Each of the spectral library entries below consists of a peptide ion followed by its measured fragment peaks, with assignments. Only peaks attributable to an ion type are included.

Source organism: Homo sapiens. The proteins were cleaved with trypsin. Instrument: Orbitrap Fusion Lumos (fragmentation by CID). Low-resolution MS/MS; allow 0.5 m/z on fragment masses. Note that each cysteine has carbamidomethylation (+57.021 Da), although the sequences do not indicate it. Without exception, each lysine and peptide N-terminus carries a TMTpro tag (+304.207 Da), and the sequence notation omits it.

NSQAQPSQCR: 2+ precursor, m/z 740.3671
318.2 <29> <y2-NH3>
335.2 <25> <y2>
391.4 <23> <a1>
419.3 <177> <b1>
463.3 <36> <y3>
506.3 <47> <b2>
616.4 <39> <b3-H2O>
630.3 <158> <y5-NH3>
631.4 <22> <y5-NH3 isotope>
634.5 <154> <b3>
635.6 <17> <b3 isotope>
647.3 <746> <y5>
648.3 <86> <y5 isotope>
705.4 <224> <b4>
758.4 <38> <y6-NH3>
775.3 <139> <y6>
776.3 <16> <y6 isotope>
805.5 <71> <a5>
815.5 <22> <b5-H2O>
816.4 <28> <b5-NH3>
833.6 <999> <b5>
846.4 <164> <y7>
847.4 <35> <y7 isotope>
974.5 <72> <y8>
1017.4 <36> <b7>
1061.6 <246> <y9>
1062.7 <28> <y9 isotope>
1145.6 <59> <b8>
1305.5 <57> <b9>
1306.4 <51> <b9 isotope>
Estimated probability: 99%

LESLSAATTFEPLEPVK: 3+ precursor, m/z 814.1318
451.4 <57> <y1>
494.0 <430> <y6++>
558.3 <63> <y7++>
581.0 <262> <b9-H2O++>
616.2 <21> <b3-H2O>
631.9 <29> <y8++>
647.4 <999> <y3>
648.5 <293> <y3 isotope>
654.8 <525> <b10-H2O++>
719.0 <116> <b11-H2O++>
727.7 <131> <b11++>
747.4 <25> <b4>
776.3 <101> <y4 or b12++>
897.7 <422> <b14++>
976.6 <48> <b7>
977.6 <24> <b7 isotope>
986.6 <368> <y6>
987.6 <124> <y6 isotope>
995.5 <33> <b16++>
1077.5 <58> <b8>
1078.5 <42> <b8 isotope>
1115.6 <72> <y7>
1116.8 <41> <y7 isotope>
1178.7 <45> <b9>
1179.5 <17> <b9 isotope>
1325.7 <47> <b10>
1454.7 <237> <b11>
Estimated probability: 99%